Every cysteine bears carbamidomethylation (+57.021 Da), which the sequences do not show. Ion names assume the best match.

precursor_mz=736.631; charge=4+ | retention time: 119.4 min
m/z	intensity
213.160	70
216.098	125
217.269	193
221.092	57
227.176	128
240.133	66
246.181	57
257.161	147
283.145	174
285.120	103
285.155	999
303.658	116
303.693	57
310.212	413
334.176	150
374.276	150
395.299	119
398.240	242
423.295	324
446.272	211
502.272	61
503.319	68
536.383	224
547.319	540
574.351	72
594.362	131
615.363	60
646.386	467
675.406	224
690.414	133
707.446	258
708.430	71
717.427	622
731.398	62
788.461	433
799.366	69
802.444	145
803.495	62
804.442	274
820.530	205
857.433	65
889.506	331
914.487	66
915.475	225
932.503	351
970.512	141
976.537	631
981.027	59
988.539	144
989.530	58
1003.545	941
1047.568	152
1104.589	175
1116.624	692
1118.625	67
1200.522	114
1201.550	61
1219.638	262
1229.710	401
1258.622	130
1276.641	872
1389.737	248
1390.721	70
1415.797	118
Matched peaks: {"246.181": "y2", "334.176": "b3", "374.276": "y3", "502.272": "y9++", "503.319": "y4", "574.351": "y5", "615.363": "y11++", "675.406": "y6", "799.366": "b14-H2O++", "804.442": "y7", "914.487": "y8-H2O", "915.475": "y8-NH3", "932.503": "y8", "1003.545": "y9", "1116.624": "y10", "1200.522": "b10", "1229.710": "y11", "1415.797": "y13"}
Leading candidate: LGYFDEMKESLSQSVILAQETAEKVK, probability 99%
Modified residues: none | Chemical formula: C130H211N31O44S | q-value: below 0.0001

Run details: organism=Streptococcus mutans serotype C. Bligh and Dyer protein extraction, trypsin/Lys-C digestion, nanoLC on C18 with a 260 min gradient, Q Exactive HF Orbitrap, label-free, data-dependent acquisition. Conditions of this sample: material: cytoplasmic membrane; medium: Terleckyj defined medium; genotype: wild type. Protease for the digest: trypsin. Spectra were acquired on Q Exactive HF.